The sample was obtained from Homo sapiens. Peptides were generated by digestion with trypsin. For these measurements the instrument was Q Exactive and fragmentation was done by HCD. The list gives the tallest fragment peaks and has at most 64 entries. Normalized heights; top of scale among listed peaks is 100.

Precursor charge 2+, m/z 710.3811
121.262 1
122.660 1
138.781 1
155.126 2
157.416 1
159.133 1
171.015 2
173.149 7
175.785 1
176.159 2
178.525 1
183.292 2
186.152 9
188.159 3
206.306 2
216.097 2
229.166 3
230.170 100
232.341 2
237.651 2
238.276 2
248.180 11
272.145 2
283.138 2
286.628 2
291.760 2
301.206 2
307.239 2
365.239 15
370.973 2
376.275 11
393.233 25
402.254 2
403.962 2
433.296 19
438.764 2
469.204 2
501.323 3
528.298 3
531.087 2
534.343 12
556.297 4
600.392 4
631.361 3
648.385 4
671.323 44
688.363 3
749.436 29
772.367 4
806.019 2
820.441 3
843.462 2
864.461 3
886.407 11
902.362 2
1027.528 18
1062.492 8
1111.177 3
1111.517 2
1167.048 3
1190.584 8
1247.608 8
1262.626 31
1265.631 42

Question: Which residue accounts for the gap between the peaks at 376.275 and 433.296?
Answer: A residue mass of 57.021, that of glycine (G), matches the observed gap of 57.021.

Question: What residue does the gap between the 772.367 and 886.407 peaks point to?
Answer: The spacing of 114.040 matches asparagine (N), whose residue mass is 114.043.

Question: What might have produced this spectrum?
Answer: [TMT6plex]-YYDTNTGK[TMT6plex]
Assignment confidence: 0.99

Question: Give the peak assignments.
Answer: y(1) 376.275 | y(2) 433.296 | y(3) 534.343 | y(4) 648.385 | y(5) 749.436 | y(6) 864.461 | y(7) 1027.528 | b(1) 393.233 | b(2) 556.297 | b(3) 671.323 | b(4) 772.367 | b(5) 886.407 | y(4)-NH3 631.361 | a(1) 365.239 | a(2) 528.298 | internal TN 216.097 | whole tag 230.170

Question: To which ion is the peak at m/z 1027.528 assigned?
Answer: The peak at m/z 1027.528 comes from y(7), that is, the last 7 residues (YDTNTGK), charge 1+.

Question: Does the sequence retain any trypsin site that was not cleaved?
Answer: Zero.

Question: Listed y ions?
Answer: y1, y2, y3, y4, y5, y6 and y7.